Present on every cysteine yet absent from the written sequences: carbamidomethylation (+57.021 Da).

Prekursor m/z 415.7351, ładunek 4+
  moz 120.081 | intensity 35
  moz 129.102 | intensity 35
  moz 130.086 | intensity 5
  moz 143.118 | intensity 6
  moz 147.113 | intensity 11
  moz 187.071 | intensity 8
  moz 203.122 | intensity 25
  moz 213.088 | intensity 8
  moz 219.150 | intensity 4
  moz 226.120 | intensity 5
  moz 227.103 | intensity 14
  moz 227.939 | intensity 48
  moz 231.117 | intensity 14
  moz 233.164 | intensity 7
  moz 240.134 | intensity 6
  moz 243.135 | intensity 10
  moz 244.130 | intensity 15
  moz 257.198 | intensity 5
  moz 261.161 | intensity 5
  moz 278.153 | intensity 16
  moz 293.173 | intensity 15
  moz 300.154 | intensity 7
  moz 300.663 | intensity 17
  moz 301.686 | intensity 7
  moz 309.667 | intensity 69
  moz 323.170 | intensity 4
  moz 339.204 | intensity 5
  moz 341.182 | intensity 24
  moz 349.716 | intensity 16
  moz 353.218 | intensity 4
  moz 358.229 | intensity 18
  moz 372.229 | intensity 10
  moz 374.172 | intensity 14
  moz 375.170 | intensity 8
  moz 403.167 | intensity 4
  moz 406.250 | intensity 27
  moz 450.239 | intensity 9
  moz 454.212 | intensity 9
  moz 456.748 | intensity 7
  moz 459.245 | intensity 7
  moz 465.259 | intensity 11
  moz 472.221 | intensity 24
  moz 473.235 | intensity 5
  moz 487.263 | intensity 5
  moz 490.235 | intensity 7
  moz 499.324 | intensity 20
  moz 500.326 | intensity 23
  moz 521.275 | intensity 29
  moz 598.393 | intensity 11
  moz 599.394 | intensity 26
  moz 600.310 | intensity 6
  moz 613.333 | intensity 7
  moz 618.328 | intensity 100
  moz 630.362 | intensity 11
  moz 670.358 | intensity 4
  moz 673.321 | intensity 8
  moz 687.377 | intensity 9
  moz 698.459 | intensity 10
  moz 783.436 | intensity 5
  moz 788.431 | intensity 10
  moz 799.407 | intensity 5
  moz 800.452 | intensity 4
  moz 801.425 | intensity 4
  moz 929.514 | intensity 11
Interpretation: KKPEFLEGLPDKMK
Est. probability: 99%
Mods: none | Formula: C76H126N18O21S | Bond coverage: 10 of 13 | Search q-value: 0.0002 | Precursor neutral mass: 1658.911 Da | Residues whose order the peaks leave open: P3-F5
Fragment annotation: y1 = 147.113; y2 = 278.153; y3 = 406.250; y4 = 521.275; y5 = 618.328; y5^2 = 309.667; y7 = 788.431; y8^2 = 459.245; b2 = 257.198; b2^2 = 129.102; b5 = 630.362; b6^2 = 372.229; b8 = 929.514; b8^2 = 465.259; y1-17 = 130.086; y5-18 = 600.310; y5-18^2 = 300.663; y8-18^2 = 450.239; b5-17 = 613.333; b8-17^2 = 456.748; internal EG = 187.071; internal PD = 213.088; internal PE = 227.103; internal FL-28 = 233.164; internal LE = 243.135; internal DK = 244.130; internal FL = 261.161; internal LEG = 300.154; internal PDK = 341.182; internal PEF = 374.172; internal DKM = 375.170; internal PDKM = 472.221; internal PEFLEG = 673.321; immonium F = 120.081

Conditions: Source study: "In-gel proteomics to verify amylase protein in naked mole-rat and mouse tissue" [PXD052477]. The study's record names Mus musculus and Heterocephalus glaber. For digestion, trypsin was used. The instrument in this experiment was Orbitrap Exploris 480; ions were fragmented by HCD.